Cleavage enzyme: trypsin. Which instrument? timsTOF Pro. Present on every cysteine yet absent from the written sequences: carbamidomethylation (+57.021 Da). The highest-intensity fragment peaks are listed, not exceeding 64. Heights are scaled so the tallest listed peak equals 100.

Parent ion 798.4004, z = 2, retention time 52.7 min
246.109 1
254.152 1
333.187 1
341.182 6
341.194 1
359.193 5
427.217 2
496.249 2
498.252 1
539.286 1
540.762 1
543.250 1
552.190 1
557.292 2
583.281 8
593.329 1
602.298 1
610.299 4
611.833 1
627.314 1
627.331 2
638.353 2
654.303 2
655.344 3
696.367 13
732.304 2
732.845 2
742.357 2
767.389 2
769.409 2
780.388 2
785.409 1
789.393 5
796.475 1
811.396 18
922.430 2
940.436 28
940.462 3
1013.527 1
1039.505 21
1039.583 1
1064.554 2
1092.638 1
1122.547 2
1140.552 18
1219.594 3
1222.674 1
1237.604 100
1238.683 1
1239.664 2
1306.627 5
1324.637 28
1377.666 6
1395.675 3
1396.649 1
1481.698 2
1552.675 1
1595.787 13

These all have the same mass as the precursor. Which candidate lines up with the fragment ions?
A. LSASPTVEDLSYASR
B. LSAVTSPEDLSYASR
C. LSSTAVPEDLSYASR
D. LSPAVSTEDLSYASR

LSASPTVEDLSYASR, listed as A.

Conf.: secure
Annotation: 333.187 y3 +ASR, 496.249 y4 +Y, 583.281 y5 +S, 696.367 y6 +L, 811.396 y7 +D, 940.436 y8 +E, 1039.505 y9 +V, 1140.552 y10 +T, 1237.604 y11 +P, 1324.637 y12 +S, 1395.675 y13 +A, 359.193 b4, 557.292 b6 +PT, 785.409 b8 +VE, 922.430 y8-H2O, 1122.547 y10-H2O, 1219.594 y11-H2O, 610.299 y11-H2O^2+, 1306.627 y12-H2O, 654.303 y12-NH3^2+, 1377.666 y13-H2O, 732.845 y14-H2O^2+, 254.152 b3-H2O, 341.182 b4-H2O, 539.286 b6-H2O, 638.353 b7-H2O, 767.389 b8-H2O, 789.393 p-H2O^2+, 1595.787 p, 246.109 internal SAS, 427.217 internal PTVE